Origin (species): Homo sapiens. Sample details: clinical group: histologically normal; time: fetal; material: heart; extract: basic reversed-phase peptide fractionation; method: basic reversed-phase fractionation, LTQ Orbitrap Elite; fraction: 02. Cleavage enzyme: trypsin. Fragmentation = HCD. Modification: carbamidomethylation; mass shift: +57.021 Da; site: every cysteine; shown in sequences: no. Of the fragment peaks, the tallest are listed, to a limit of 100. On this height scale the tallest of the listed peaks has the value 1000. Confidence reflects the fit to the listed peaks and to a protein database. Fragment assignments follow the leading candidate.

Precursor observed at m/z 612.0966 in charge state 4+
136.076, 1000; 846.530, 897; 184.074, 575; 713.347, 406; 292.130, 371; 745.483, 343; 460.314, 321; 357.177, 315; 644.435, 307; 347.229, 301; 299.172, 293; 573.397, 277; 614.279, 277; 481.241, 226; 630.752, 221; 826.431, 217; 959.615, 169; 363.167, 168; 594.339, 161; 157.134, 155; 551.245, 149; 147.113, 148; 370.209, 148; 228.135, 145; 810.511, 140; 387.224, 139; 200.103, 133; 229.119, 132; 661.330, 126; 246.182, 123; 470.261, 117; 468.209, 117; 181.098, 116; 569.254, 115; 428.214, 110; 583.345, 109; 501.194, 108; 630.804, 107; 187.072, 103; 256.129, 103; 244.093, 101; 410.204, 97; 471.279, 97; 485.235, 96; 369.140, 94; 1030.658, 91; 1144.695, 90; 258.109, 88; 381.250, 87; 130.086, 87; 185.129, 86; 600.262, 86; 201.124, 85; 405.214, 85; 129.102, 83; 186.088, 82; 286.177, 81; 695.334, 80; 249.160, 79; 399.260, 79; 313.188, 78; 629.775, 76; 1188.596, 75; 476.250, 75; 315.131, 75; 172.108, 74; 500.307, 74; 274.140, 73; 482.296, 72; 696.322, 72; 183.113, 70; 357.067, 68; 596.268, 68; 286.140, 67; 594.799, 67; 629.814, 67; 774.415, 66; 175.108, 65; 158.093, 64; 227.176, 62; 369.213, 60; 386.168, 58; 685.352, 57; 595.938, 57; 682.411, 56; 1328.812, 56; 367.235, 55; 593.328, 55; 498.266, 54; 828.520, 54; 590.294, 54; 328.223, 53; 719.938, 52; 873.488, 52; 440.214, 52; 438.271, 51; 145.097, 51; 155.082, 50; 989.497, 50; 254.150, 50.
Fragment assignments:
- y1 +K, 147.11
- y2 +V, 246.18
- y3 +T, 347.23
- y4 +L, 460.31
- y5 +I, 573.40
- y6 +A, 644.44
- y7 +T, 745.48
- y8 +T, 846.53
- y9 +I, 959.62
- y10 +A, 1030.66
- y11 +N, 1144.70
- y13 +AL, 1328.81
- b2 +LD, 229.12
- b3 +Q, 357.18
- b4 +A, 428.21
- b5 +G, 485.24
- b6 +E, 614.28
- b7 +V, 713.35
- b8 +L, 826.43
- b9 +Y, 989.50
- b11 +QA, 1188.60
- y1-H2O, 129.10
- y1-NH3, 130.09
- y8-H2O, 828.52
- y14-H2O^2+, 719.94
- b4-H2O, 410.20
- b5-NH3, 468.21
- b6-H2O, 596.27
- b7-H2O, 695.33
- b7-NH3, 696.32
- a2, 201.12
- a7, 685.35
- internal AL-CO, 157.13
- internal NA-CO, 158.09
- internal QA-CO, 172.11
- internal AL, 185.13
- internal NA, 186.09
- internal GE, 187.07
- internal QA, 200.10
- internal IL, 227.18
- internal LN, 228.14
- internal DQ, 244.09
- internal TTA-H2O, 256.13
- internal AGE, 258.11
- internal TTA, 274.14
- internal GEV, 286.14
- internal AIT, 286.18
- internal YQ, 292.13
- internal ALN, 299.17
- internal QAL, 313.19
- internal DQA, 315.13
- internal ILT, 328.22
- internal YQA, 363.17
- internal ALNA, 370.21
- internal QAGE, 386.17
- internal AITT, 387.22
- internal TAIL, 399.26
- internal LYQ, 405.21
- internal LYQA, 476.25
- immonium Y, 136.08
Peptide matches: {"LDQAGEVLYQALNAITTAILTVK": 0.99}
Theoretical neutral mass: 2444.3526 Da | Intensity explained: 71% | Protein: Titin (TTN, Q8WZ42) | Residues: 12387-12409 | Organism: Homo sapiens | Residues whose order the peaks leave open: L1-D2